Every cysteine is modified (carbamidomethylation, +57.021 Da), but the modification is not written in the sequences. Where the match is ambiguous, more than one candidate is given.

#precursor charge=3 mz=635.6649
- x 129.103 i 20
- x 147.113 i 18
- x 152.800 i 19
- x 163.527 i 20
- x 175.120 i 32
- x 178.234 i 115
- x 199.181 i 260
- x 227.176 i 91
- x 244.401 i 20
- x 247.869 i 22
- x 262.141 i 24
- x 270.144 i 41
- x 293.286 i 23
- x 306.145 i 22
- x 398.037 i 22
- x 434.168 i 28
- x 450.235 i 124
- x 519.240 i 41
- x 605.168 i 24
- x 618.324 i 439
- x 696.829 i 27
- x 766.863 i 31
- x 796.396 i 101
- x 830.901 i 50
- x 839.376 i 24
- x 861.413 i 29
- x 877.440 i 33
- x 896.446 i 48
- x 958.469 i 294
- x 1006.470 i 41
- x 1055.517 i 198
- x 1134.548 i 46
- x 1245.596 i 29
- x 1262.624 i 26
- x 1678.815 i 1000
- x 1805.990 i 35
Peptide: IISSIEQKEETKGAEDK (prob. 99%)
Chemical formula: C80H137N21O32
Explained intensity: 51%
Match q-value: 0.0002
Source protein: 14-3-3 protein epsilon (LOC113503197, A0A7E5WJF7)
Protein positions: 65-81
Observed mass: 1903.973 Da
Residues whose order the peaks leave open: S4-E6, Q7-K8, E9-K12, G13-E15
Matched peaks:
  129.103 y1-H2O
  147.113 y1
  199.181 a2
  227.176 b2
  262.141 y2
  519.240 y5
  796.396 y14^2
  830.901 y15-H2O^2
  896.446 y16^2
  1006.470 y9
  1245.596 y11-NH3
  1262.624 y11
  1678.815 y15

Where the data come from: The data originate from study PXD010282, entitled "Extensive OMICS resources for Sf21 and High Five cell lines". Organisms in this study: Spodoptera frugiperda and Trichoplusia ni. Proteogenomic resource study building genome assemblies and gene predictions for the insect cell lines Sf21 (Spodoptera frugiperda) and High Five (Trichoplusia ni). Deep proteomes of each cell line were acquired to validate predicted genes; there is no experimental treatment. Conditions of this sample: strain: High Five; material: cells; extract: tryptic peptides, high pH reversed-phase prefractionated; method: MaxQuant Andromeda peak list, HCD FTMS. Digestion of the proteins employed trypsin. Fragments with a clear isotope pattern were recalculated as singly charged ions.